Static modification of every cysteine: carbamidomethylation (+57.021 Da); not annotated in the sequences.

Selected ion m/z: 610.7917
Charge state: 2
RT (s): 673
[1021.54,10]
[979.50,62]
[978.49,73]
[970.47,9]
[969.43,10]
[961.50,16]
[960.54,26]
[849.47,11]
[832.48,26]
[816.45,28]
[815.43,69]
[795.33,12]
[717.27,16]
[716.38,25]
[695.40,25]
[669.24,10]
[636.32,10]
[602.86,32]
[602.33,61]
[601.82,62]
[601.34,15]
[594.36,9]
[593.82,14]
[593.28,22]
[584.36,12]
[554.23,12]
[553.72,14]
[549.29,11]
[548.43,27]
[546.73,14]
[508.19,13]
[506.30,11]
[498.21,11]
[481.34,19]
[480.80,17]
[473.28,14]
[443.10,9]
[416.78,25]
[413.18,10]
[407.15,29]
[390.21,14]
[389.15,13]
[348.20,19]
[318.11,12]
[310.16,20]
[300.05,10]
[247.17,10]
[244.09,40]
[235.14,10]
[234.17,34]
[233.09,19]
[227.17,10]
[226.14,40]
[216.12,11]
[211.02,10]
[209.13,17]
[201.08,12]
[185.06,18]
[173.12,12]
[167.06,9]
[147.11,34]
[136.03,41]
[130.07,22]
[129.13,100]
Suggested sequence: EMGAHFTVNSK (confident)
Modifications: none
Share of listed intensity explained: 43%
Cleavages seen: 8 of 10
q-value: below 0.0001
Protein match: Alcohol dehydrogenase GroES domain protein (Nmar_0523, A9A206)
Organism: Nitrosopumilus maritimus
Order not fixed by the main ion series: E1-M2, T7-V8
Assignments: y_1-H2O+ (129.13) | y_7-NH3+ (815.43) | precursor-H2O++ (601.82) | y_2+ (234.17) | y_1+ (147.11) | y_7-NH3+ isotope (816.45) | y_5+ (548.43) | y_7+ (832.48) | y_9+ (960.54) | y_7++ (416.78) | y_6+ (695.40) | a_2+ (233.09) | y_3+ (348.20) | y_9++ (480.80) | y_9+ isotope (961.50) | b_4+ (389.15) | b_5-H2O+ (508.19) | b_3+ (318.11) | y_2-H2O+ (216.12) | a_5+ (498.21) | y_5+ isotope (549.29) | b_9-H2O+ (969.43) | b_3-H2O+ (300.05)

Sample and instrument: The sample was obtained from Nitrosopumilus maritimus SCM1. The study asks how growth temperature and iron availability interact to shape iron requirements and iron use efficiency in the marine ammonia-oxidizing archaeon Nitrosopumilus maritimus SCM1. Cultures were grown at 23, 27 and 32 °C under low-iron (250 nM) and high-iron (1.25 µM) conditions, and whole-cell proteomes were compared. Sample conditions: strain: SCM1; material: whole cells; medium: trace metal clean medium with 1 mM ammonia. Protein cleavage by trypsin. The mass spectrometer used for acquisition was Orbitrap Fusion. Fragment tolerance: 0.5 m/z.